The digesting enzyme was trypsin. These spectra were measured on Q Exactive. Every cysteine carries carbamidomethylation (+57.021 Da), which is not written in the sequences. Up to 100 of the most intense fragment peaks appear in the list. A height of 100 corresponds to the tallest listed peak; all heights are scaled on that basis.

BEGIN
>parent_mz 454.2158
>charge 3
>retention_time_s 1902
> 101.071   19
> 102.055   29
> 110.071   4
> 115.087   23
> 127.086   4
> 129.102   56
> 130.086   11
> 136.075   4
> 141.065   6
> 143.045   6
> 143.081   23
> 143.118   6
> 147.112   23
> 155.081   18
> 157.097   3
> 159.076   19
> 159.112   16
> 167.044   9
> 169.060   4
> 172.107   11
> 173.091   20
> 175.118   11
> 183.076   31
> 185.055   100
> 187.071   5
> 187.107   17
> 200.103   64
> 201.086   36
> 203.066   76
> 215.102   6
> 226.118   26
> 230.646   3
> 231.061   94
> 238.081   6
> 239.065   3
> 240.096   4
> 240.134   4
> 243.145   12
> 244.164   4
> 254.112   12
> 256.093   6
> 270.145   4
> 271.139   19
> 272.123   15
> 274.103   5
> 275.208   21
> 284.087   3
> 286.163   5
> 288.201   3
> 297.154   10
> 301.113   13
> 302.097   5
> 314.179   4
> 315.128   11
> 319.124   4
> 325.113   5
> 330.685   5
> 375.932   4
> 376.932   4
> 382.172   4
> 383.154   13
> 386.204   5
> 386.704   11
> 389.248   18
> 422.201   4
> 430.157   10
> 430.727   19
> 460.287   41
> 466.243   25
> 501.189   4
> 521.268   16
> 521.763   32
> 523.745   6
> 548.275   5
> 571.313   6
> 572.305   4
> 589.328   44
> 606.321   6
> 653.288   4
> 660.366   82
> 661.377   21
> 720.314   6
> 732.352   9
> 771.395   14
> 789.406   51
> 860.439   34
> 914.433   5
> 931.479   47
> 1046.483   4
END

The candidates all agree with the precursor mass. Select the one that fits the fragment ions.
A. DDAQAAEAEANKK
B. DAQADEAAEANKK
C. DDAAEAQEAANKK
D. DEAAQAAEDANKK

The answer is A.

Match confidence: confident
Assigned peaks: 147.112: y1, 275.208: y2, 389.248: y3, 460.287: y4, 230.646: y4^2, 589.328: y5, 660.366: y6, 330.685: y6^2, 789.406: y7, 860.439: y8, 430.727: y8^2, 931.479: y9, 466.243: y9^2, 231.061: b2, 302.097: b3, 430.157: b4, 501.189: b5, 129.102: y1-H2O, 130.086: y1-NH3, 571.313: y5-H2O, 572.305: y5-NH3, 286.163: y5-H2O^2, 771.395: y7-H2O, 386.204: y7-H2O^2, 521.268: y10-H2O^2, 521.763: y10-NH3^2, 284.087: b3-H2O, 203.066: a2, 274.103: a3, 115.087: int. AA-CO, 143.081: int. AA, 159.076: int. DA-CO, 172.107: int. AQ-CO, 173.091: int. AE-CO, 183.076: int. AE-H2O, 187.071: int. DA, 200.103: int. AQ, 201.086: int. AE, 243.145: int. NK, 254.112: int. AAE-H2O, 271.139: int. AQA, 272.123: int. AAE, 314.179: int. ANK, 315.128: int. DAQ, 101.071: imm(Q), 102.055: imm(E)